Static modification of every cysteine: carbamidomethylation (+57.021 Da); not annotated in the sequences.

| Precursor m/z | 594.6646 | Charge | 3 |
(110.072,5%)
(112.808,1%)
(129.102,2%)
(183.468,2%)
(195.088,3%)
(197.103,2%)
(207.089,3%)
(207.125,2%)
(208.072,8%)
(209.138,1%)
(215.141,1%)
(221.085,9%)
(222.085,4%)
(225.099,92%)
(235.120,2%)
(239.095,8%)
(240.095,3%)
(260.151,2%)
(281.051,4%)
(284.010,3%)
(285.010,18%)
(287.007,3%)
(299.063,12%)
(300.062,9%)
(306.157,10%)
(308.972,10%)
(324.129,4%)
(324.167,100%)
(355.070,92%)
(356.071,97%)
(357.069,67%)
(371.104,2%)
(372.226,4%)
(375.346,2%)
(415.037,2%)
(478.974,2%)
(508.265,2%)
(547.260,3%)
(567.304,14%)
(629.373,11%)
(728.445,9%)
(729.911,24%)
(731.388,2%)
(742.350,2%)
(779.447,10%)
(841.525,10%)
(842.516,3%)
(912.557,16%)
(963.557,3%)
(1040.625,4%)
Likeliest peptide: SHVPSPHQALVTRPQK [99%]
Molecular formula: C78H128N26O22
Monoisotopic mass: 1780.9696 Da
Mass error: +1.3 ppm
Matched intensity: 44%
Bonds covered: 8 of 15
Taxon: Homo sapiens
Order taken from the database: S1-H2, P4-H7, T12-R13, P14-K16
Assignments: 372.226 y3, 629.373 y5, 728.445 y6, 841.525 y7, 912.557 y8, 1040.625 y9, 729.911 y13^2+, 779.447 y14^2+, 225.099 b2, 324.167 b3, 129.102 y1-18, 207.089 b2-18, 306.157 b3-18, 197.103 a2, 207.125 internal PH-28, 235.120 internal PH, 547.260 internal PSPHQ, 110.072 Imm-H

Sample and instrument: The material is from Homo sapiens. Proteolysis was carried out with trypsin. Precursors were fragmented using HCD.